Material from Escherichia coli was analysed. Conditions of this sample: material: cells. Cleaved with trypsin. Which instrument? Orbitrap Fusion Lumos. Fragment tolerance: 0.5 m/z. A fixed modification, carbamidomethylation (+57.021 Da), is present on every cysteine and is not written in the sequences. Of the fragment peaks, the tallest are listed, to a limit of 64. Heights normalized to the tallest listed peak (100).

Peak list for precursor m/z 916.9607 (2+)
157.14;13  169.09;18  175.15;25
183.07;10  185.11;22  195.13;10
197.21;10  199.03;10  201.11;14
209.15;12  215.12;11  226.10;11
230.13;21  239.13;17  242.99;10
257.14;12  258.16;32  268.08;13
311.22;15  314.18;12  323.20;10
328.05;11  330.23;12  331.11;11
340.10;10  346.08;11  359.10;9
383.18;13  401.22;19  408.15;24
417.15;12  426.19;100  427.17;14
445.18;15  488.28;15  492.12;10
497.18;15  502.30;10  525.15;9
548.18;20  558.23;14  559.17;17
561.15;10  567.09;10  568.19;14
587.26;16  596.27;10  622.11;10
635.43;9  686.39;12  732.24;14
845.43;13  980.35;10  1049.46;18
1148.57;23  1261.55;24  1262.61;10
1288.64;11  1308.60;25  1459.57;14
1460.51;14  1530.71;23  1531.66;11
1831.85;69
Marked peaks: b2 183.07, y2-H2O 257.14, y2-NH3 258.16, b3 311.22, y3-H2O 328.05, y3 346.08, b4-H2O 408.15, b4 426.19, b4 M+1 427.17, a5 497.18, b5 525.15, a6 568.19, b6 596.27, y12 1308.60
Peptide: (pyro)-QAKDVAESDRGFSLAQK
Est. probability: 90%
Calculated mass: 1831.9064 Da; Explained intensity: 29%